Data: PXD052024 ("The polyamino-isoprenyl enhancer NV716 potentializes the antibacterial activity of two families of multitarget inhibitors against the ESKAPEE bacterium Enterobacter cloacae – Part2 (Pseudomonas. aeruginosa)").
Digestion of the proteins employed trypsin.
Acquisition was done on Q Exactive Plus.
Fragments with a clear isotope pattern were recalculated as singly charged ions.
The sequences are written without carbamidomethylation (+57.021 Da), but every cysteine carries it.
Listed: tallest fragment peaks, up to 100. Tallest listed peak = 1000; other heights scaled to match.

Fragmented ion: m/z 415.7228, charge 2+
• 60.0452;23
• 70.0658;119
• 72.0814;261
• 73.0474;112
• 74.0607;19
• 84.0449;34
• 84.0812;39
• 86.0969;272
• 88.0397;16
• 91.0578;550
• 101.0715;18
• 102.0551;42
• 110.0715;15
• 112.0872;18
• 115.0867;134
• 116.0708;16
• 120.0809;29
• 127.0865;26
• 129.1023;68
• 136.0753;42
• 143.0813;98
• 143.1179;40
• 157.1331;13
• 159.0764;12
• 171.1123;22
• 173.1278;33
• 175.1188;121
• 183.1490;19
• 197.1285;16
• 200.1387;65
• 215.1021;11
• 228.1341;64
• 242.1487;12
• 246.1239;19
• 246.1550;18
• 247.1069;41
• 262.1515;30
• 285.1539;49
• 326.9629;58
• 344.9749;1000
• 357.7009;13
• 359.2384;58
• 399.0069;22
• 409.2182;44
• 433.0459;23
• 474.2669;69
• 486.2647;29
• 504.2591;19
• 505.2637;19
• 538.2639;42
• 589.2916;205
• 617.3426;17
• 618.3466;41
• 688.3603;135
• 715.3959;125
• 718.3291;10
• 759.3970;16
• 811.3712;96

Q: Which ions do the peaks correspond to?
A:
175.1188	y1 +R
246.1550	y2 +A
359.2384	y3 +L
474.2669	y4 +D
589.2916	y5 +D
688.3603	y6 +V
759.3970	y7 +A
143.0813	b2 +AA
242.1487	b3 +V
115.0867	a2
72.0814	imm. V
86.0969	imm. L/I
88.0397	imm. D
112.0872	imm. R-17

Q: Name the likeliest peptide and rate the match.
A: AAVDDLAR - 0.99